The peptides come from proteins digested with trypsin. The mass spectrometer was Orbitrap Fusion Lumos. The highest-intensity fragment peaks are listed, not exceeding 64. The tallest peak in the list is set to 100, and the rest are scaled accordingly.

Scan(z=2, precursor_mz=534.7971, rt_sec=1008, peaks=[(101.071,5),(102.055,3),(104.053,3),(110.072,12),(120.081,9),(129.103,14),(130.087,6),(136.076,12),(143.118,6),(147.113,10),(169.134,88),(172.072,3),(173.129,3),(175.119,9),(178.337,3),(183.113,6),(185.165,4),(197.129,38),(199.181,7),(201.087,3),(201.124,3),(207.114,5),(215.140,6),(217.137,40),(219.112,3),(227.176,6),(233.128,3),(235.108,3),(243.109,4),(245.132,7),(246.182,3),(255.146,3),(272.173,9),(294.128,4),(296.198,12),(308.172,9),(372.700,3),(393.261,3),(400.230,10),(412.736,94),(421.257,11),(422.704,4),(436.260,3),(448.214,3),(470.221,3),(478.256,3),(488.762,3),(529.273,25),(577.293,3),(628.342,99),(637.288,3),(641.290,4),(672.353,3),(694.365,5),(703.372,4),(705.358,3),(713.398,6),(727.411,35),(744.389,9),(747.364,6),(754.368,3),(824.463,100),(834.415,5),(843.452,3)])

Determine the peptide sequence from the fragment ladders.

Neutral precursor mass: 1067.580 Da, from m/z 534.7971 at charge 2+.

The y-ion series, read from the C-terminus, with a start of 19.018 (water plus a proton):
y1 175.119: +156.101 = R
y2 272.173: +97.054 = P
y3 400.230: +128.057 = Q
y4 529.273: +129.043 = E
y5 628.342: +99.069 = V
y6 727.411: +99.069 = V
y7 824.463: +97.052 = P
Going from the last y ion to the whole peptide (MH+): 244.12 = a gap that fits F + P, or L/I + M (order open)

These steps get as far as [gap 244.12]PVVEQPR, leaving the gaps open.

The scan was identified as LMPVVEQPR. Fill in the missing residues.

The gap of 244.12 is LM, calculated 244.125.
Whole peptide: calculated 1067.580 Da, measured 1067.580.

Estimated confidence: firm
Annotation: 101.07: imm Q, 102.06: imm E, 104.05: imm M, 169.13: int. PV-CO, 175.12: y1, 197.13: int. PV, 217.14: a2, 245.13: b2, 255.15: y2-NH3, 272.17: y2, 296.20: int. PVV, 400.23: y3, 412.74: y7 2+, 478.26: y8 2+, 529.27: y4, 628.34: y5, 727.41: y6, 824.46: y7